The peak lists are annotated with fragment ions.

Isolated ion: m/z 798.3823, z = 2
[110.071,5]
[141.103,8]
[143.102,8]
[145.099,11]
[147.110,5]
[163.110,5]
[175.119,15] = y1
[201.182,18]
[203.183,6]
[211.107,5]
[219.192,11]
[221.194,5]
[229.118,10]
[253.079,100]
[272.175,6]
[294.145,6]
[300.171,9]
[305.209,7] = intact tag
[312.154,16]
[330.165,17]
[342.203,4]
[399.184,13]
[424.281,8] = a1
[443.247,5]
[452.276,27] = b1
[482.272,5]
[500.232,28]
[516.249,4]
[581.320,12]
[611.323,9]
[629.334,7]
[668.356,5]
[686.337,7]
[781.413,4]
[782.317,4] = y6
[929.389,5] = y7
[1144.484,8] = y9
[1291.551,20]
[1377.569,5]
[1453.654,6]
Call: (itraq8)-FNTFGFNC(cam)ER
Conf.: 0.80
Close rivals: anything else (confidence 0.20)

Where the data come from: Species: Penaeus vannamei. Sample details: material: hepatopancreas; treatment: white spot syndrome virus infection; time: 12 h post infection. Cleavage enzyme: trypsin. For these measurements the instrument was Q Exactive HF.